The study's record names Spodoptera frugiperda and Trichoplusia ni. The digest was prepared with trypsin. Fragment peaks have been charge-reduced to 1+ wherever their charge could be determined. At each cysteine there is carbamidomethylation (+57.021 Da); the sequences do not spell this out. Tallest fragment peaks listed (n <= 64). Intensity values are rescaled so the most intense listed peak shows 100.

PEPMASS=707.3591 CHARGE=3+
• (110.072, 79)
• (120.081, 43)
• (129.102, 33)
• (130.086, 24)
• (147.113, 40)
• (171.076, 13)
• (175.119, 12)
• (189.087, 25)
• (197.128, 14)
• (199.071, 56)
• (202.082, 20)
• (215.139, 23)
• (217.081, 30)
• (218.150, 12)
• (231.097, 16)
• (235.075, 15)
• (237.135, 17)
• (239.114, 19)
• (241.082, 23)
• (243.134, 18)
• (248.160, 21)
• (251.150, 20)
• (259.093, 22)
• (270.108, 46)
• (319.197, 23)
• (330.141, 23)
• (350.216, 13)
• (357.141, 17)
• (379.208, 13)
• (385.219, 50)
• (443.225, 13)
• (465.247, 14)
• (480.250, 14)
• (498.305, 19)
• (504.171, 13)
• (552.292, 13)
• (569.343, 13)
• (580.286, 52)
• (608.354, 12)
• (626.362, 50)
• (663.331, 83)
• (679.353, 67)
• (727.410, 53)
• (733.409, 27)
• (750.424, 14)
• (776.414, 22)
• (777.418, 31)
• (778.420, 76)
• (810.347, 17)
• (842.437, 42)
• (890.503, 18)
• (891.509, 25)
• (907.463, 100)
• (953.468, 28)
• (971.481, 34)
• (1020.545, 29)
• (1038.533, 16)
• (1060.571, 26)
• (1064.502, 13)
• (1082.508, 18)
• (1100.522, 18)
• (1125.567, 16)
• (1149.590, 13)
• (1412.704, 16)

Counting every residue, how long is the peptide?
A total of 19 residues.

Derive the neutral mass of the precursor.
Evaluating 3 × (m/z − 1.00728) gives 2119.055 Da.

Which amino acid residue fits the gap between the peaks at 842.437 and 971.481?
Here the gap is 129.044, a match for glutamate (E) with its residue mass of 129.043.

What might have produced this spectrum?
SNQIHVVELEEDTGALHTK
Confidence: 0.99

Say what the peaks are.
110.072 immonium H
129.102 y1-H2O
130.086 y1-NH3
147.113 y1
189.087 DT-CO internal
199.071 DT-H2O internal
202.082 b2
215.139 EL-CO internal
217.081 DT internal
231.097 EE-CO internal
237.135 HV internal
239.114 HT internal
241.082 EE-H2O internal
243.134 EL internal
248.160 y2
251.150 IH internal
259.093 EE internal
330.141 b3
350.216 IHV internal
379.208 QIH internal
385.219 y3
443.225 b4
465.247 HVVE internal
498.305 y4
552.292 a5
569.343 y5
580.286 b5
608.354 y6-H2O
626.362 y6
679.353 b6
727.410 y7
750.424 a7
778.420 b7
842.437 y8
907.463 b8
953.468 y9-H2O
971.481 y9
1020.545 b9
1082.508 y10-H2O
1100.522 y10
1149.590 b10

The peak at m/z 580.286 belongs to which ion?
The identity of the m/z 580.286 peak is b5: the first 5 residues (SNQIH), charge 1+.

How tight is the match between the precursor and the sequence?
Error +0.4 ppm vs. calculated m/z 707.3588.

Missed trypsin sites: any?
The peptide contains none.